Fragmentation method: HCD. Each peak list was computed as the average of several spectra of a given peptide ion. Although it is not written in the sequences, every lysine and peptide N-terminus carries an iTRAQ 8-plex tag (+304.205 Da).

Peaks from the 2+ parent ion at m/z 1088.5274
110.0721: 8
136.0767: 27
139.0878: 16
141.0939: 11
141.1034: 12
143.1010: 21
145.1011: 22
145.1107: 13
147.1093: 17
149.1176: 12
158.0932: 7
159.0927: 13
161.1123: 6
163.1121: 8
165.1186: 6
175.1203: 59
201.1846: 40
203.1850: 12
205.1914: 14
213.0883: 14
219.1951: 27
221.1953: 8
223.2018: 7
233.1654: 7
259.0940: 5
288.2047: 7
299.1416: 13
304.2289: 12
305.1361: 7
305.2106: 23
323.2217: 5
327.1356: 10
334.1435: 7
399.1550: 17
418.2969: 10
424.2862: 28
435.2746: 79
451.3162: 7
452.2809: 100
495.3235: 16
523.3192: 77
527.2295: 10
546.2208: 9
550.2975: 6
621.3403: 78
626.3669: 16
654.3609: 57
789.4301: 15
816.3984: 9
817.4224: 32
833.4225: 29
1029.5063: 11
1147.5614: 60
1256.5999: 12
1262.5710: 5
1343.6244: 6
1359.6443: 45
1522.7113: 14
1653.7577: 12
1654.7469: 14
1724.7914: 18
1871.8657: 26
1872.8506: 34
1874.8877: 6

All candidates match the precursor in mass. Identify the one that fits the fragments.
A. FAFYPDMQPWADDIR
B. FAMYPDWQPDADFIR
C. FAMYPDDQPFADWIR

The answer is B, FAMYPDWQPDADFIR.

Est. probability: 0.99
Assignments:
* 175.1203 = y1+
* 288.2047 = y2+
* 435.2746 = y3+
* 550.2975 = y4+
* 621.3403 = y5+
* 833.4225 = y7+
* 1147.5614 = y9+
* 1262.5710 = y10+
* 1359.6443 = y11+
* 1522.7113 = y12+
* 1653.7577 = y13+
* 1724.7914 = y14+
* 452.2809 = b1+
* 523.3192 = b2+
* 654.3609 = b3+
* 817.4224 = b4+
* 1029.5063 = b6+
* 1343.6244 = b8+
* 158.0932 = y1-NH3+
* 816.3984 = y7-NH3+
* 1871.8657 = b13-NH3+
* 424.2862 = a1+
* 495.3235 = a2+
* 626.3669 = a3+
* 789.4301 = a4+
* 213.0883 = int(PD)
* 334.1435 = int(ADF)
* 399.1550 = int(PDAD)
* 527.2295 = int(PDWQ)
* 546.2208 = int(PDADF)
* 136.0767 = Y immonium
* 159.0927 = W immonium
* 305.2106 = whole tag
* 1654.7469 = y13+ isotope
* 1872.8506 = b13-NH3+ isotope